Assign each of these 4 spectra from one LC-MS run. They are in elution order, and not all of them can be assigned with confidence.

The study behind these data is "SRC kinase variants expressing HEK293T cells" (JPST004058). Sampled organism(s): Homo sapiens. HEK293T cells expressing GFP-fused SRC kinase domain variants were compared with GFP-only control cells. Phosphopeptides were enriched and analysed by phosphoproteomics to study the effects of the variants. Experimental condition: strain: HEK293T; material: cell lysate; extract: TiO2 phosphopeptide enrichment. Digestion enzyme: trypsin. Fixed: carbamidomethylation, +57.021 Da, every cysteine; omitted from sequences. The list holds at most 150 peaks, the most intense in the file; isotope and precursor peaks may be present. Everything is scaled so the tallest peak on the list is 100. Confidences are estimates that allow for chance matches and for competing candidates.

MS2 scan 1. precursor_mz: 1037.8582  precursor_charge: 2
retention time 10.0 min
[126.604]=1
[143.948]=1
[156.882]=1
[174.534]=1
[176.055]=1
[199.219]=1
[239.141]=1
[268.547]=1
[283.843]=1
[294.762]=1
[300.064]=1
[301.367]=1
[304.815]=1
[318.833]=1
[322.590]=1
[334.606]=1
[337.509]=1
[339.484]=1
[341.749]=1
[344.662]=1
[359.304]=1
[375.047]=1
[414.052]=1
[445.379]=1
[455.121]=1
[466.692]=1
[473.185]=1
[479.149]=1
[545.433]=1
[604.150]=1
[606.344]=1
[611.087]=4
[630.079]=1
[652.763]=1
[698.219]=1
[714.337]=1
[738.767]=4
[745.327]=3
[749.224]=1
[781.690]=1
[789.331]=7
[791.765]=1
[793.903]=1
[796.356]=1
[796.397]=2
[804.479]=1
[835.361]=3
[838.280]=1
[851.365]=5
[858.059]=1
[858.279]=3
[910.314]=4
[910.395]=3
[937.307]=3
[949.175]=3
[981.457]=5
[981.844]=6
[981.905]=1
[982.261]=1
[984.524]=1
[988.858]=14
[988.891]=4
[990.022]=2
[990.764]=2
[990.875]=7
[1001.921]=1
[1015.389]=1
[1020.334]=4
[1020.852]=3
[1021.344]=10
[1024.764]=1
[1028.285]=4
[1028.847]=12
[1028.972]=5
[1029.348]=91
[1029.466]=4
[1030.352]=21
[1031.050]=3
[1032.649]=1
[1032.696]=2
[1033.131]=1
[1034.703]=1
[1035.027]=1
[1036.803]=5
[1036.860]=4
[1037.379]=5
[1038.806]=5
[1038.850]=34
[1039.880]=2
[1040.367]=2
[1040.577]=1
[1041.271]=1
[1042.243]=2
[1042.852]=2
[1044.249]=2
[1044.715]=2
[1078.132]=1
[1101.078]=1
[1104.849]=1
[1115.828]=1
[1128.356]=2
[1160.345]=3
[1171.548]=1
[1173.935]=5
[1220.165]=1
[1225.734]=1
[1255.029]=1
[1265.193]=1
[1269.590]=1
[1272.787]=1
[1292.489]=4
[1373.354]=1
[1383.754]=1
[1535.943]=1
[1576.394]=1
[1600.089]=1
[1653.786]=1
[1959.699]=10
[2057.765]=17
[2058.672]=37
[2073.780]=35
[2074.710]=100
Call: QNGSNDS(+79.97)DRY(+79.97)SDNEEGK
Probability: 0.35
Other contenders: QNGSNDS(+79.97)DRYS(+79.97)DNEEGK (prob. 0.20); another sequence or form (prob. 0.45)
The site of the modification is ambiguous.
Assignments (best match): 2074.710 [p], 1029.348 [p-NH3++], 988.858 [p-H3PO4++], 1028.847 [p-H2O++], 1021.344 [y8], 738.767 [y12-H3PO4++], 1292.489 [y10]

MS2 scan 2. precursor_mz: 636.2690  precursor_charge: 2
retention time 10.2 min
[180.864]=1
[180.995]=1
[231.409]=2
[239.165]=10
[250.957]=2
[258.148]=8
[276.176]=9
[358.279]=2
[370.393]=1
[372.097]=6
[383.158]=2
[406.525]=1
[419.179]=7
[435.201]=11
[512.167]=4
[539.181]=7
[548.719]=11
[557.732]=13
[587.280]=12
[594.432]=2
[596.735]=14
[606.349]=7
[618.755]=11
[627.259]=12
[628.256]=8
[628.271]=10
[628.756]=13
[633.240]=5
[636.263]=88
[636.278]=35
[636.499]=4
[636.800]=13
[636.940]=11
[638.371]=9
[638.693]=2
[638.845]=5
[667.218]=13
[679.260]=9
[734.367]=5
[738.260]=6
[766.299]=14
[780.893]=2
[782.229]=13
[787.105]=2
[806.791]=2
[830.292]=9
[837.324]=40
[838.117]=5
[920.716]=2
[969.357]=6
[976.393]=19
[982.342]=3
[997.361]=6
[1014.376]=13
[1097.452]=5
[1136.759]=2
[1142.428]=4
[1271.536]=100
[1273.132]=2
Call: GTHY(+79.97)QVACQK
Probability: 0.99
Formula: C50H79N16O19PS
Monoisotopic mass: 1270.5166 Da
Assignments: 636.263 [p++], 837.324 [b7], 976.393 [y7], 766.299 [b6], 667.218 [b5], 627.259 [p-H2O++], 587.280 [p-H3PO4++], 548.719 [y8-NH3++], 435.201 [y3], 258.148 [y2-NH3], 969.357 [a8], 997.361 [b8]

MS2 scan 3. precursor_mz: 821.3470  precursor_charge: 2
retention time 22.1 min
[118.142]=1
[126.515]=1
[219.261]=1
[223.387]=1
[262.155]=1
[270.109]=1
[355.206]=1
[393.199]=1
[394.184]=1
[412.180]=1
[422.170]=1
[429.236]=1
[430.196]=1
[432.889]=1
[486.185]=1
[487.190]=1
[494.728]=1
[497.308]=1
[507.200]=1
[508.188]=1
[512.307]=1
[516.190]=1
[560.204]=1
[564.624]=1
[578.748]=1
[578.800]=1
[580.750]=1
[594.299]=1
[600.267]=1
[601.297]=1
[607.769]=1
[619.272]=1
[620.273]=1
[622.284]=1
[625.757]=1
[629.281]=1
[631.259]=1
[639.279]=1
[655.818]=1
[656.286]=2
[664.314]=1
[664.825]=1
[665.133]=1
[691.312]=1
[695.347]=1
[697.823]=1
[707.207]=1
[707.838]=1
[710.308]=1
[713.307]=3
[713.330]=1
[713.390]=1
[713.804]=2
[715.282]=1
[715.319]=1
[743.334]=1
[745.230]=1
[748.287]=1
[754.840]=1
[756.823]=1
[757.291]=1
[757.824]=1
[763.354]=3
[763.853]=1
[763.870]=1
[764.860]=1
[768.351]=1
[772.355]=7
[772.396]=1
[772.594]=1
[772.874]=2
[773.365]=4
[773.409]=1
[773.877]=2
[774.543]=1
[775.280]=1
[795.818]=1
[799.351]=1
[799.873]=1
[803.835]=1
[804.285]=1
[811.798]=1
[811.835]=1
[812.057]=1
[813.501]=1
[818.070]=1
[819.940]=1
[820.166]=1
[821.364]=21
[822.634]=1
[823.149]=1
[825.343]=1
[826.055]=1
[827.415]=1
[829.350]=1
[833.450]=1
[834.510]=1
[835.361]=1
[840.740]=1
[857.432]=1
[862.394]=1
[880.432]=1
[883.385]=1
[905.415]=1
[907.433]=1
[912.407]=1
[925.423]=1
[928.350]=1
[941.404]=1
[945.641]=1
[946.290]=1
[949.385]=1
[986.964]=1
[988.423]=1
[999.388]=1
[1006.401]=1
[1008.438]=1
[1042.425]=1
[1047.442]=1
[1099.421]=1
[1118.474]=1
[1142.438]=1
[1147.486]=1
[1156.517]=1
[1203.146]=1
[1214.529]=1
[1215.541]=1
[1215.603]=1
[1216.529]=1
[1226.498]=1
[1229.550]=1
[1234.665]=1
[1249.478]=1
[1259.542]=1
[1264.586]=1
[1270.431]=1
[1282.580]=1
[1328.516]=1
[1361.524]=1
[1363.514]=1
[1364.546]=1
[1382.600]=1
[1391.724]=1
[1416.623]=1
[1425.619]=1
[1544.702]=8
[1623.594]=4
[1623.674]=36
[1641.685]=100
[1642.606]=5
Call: ESPGDLTRS(+79.97)PEMDK
Probability: 0.55
Other contenders: another sequence or form (prob. 0.45)
Assignments: 1641.685 [p], 772.355 [p-H3PO4++], 713.307 [y12++], 713.804 [y12++ M+1], 619.272 [y5], 664.314 [y12-H3PO4++], 707.838 [y13-H3PO4++], 620.273 [y5 M+1], 578.748 [y9++], 756.823 [y13++], 1425.619 [y12], 1006.401 [b9-NH3], 1156.517 [y9], 748.287 [b13++], 1282.580 [b12-H3PO4], 486.185 [b5], 1363.514 [b12-NH3], 925.423 [b9-H3PO4], 487.190 [b5 M+1]

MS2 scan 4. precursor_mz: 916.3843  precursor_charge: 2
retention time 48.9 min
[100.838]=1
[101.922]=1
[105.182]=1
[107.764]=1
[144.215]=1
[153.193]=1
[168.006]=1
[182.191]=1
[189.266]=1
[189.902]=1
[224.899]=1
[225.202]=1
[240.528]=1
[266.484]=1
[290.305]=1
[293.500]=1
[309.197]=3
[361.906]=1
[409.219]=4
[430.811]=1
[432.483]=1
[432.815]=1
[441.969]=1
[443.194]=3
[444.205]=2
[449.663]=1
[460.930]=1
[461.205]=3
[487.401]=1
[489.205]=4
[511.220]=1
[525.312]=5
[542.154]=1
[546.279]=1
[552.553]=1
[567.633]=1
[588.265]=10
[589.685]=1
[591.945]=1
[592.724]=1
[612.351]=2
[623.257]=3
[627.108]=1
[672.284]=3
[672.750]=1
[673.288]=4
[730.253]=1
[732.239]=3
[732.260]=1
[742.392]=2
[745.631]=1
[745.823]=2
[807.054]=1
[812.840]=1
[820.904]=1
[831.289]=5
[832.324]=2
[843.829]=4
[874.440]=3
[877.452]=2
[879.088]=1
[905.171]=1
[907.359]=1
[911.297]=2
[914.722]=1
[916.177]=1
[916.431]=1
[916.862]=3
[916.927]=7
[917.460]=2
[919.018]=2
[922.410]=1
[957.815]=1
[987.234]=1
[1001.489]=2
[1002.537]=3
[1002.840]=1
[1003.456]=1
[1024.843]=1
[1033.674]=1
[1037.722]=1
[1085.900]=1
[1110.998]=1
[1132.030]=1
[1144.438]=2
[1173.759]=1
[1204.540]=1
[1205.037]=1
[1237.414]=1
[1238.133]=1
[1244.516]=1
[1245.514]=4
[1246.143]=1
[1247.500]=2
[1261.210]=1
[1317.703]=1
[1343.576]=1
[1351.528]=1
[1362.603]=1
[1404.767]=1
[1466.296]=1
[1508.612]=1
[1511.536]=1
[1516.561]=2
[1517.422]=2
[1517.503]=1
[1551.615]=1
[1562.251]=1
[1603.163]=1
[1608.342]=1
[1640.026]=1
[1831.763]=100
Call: (-17.03)-QETFVY(+79.97)EMESHAIGK
Probability: 0.90
Formula: C78H115N18O29PS
Monoisotopic mass: 1830.7536 Da
Assignments: 1831.763 [p], 588.265 [b5], 831.289 [b6], 525.312 [y5], 489.205 [b4], 672.284 [y11++], 461.205 [a4], 1001.489 [y9], 612.351 [y6], 745.823 [y12++], 1343.576 [y11], 1244.516 [y10]